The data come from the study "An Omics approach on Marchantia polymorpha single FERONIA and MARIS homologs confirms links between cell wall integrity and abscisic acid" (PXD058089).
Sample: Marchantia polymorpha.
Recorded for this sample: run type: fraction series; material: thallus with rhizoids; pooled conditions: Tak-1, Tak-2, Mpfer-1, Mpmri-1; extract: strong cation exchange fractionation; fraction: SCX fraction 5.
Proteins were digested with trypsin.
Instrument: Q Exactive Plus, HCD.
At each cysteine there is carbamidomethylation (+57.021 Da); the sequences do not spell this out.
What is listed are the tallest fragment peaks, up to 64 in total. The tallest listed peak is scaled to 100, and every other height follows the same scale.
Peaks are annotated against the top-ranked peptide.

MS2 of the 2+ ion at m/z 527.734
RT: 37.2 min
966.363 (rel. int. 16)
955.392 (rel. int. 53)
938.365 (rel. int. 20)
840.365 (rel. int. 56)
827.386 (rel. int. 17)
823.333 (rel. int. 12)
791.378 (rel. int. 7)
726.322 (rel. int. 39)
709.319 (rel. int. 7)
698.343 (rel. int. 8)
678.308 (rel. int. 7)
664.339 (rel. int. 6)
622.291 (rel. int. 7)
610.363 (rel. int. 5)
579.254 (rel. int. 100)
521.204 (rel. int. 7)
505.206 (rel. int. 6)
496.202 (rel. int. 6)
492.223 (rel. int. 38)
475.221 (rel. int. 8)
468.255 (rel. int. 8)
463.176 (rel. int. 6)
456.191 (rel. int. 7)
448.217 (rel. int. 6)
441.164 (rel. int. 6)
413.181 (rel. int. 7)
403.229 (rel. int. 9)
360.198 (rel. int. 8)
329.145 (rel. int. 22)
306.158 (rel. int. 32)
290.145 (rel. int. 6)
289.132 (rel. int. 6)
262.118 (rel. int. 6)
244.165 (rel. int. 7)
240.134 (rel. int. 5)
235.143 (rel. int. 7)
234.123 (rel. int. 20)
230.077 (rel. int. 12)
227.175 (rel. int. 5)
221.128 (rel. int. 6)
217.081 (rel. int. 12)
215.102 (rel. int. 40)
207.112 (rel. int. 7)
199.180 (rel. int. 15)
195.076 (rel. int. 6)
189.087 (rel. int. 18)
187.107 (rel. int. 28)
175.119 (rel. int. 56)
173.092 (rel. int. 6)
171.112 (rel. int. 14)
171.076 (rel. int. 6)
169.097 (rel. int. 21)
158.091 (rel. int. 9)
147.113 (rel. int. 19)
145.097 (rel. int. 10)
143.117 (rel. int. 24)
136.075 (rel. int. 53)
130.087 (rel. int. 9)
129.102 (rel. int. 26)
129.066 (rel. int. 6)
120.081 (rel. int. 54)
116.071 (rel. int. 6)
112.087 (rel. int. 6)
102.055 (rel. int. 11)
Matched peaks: 102.06 is E immonium | 112.09 is R-NH3 immonium | 120.08 is F immonium | 158.09 is y1-NH3+ | 175.12 is y1+ | 187.11 is a2+ | 215.10 is b2+ | 230.08 is internal DN | 234.12 is internal NF-CO | 262.12 is internal NF | 289.13 is y2-NH3+ | 306.16 is y2+ | 329.15 is b3+ | 492.22 is y4+ | 579.25 is y5+ | 726.32 is y6+ | 823.33 is y7-NH3+ | 840.37 is y7+ | 938.37 is y8-NH3+ | 955.39 is y8+
Assignment: VDNFSGEMR
Confidence: very high
Molecular formula: C43H67N13O16S | Calculated monoisotopic mass: 1053.4549 Da | Intensity explained: 58% | Cleavages seen: 7 of 8 | Residues the ladder does not order: G6-E7